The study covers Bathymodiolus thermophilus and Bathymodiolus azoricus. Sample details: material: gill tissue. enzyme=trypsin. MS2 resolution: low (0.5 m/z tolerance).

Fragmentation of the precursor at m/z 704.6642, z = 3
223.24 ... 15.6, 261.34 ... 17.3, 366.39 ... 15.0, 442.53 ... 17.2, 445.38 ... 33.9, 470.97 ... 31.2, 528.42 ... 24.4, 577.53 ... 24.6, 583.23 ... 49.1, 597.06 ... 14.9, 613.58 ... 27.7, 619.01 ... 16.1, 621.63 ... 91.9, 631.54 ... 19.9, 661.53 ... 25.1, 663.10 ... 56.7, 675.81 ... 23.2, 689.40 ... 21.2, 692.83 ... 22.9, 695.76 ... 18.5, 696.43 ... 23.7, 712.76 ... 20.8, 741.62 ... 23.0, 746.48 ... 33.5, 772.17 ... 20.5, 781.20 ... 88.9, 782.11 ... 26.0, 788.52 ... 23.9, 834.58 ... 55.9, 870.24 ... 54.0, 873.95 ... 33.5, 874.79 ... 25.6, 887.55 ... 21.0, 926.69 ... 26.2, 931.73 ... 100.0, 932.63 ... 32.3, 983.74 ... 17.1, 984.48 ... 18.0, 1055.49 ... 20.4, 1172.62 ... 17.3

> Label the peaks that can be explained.
a2 or y4^2+ 223.24
y2 261.34
b3 366.39
y8^2+ or y13^3+ 442.53
y4 445.38
y9^2+ 470.97
y10^2+ 528.42
y16^3+ 583.23
y12^2+ 613.58
y17^3+ 621.63
y6 631.54
y13^2+ 663.10
b5 689.40
y14^2+ 712.76
b13^2+ 741.62
y7 746.48
y15-H2O^2+ 772.17
y15^2+ 781.20
b6 788.52
b15^2+ 834.58
b16^2+ 870.24
y16^2+ 873.95
b7 887.55
b17^2+ 926.69
y17^2+ 931.73
b18^2+ 983.74
y10 1055.49
b10 1172.62

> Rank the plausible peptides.
SYDWHVVAVDGHDADAINK
P(correct): 99%
Other possibilities: none

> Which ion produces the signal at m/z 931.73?
The ion at m/z 931.73 is y17^2+, corresponding to the last 17 residues (DWHVVAVDGHDADAINK), charge 2+.

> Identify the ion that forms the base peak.
The peak at m/z 931.73 belongs to y17^2+, i.e. the last 17 residues (DWHVVAVDGHDADAINK), charge 2+.